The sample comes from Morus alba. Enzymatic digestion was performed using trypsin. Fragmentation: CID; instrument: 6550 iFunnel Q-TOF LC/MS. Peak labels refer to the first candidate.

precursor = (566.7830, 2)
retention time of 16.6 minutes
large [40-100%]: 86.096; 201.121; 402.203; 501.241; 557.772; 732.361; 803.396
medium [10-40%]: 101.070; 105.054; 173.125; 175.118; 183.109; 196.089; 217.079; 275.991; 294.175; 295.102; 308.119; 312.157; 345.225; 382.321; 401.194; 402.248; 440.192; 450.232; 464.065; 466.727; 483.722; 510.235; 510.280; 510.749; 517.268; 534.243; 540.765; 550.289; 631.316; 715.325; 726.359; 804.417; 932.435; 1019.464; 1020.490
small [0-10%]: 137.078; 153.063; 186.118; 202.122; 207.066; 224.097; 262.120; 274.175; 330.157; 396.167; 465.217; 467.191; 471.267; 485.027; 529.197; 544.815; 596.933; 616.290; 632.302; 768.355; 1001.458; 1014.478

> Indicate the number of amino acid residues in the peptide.
Residue count: 11.

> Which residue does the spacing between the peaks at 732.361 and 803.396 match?
That is a gap of 71.035, so it matches alanine (A) (residue mass 71.037).

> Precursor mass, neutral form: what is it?
From (m/z − 1.00728) × 2 we get 1131.551 Da.

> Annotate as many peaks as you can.
86.096 (imm(L/I)) | 732.361 (y_7) | 557.772 (p-H2O 2+) | 201.121 (b_2) | 501.241 (y_10-H2O 2+) | 803.396 (y_8) | 402.203 (y_8 2+) | 932.435 (y_9) | 183.109 (b_2-H2O) | 345.225 (y_3) | 312.157 (b_3-H2O) | 466.727 (y_9 2+) | 510.235 (y_10 2+) | 1019.464 (y_10) | 173.125 (a_2) | 401.194 (b_4) | 217.079 (internal SE) | 517.268 (y_5) | 175.118 (y_1) | 402.248 (y_4) | 631.316 (y_6) | 715.325 (y_7-NH3) | 1001.458 (y_10-H2O) | 616.290 (b_6)

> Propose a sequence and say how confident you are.
ISEATNN(deam)GGLR (almost certain, 98%)

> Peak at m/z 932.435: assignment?
Assignment for m/z 932.435: y_9, i.e. the last 9 residues (EATNNGGLR), charge 1+.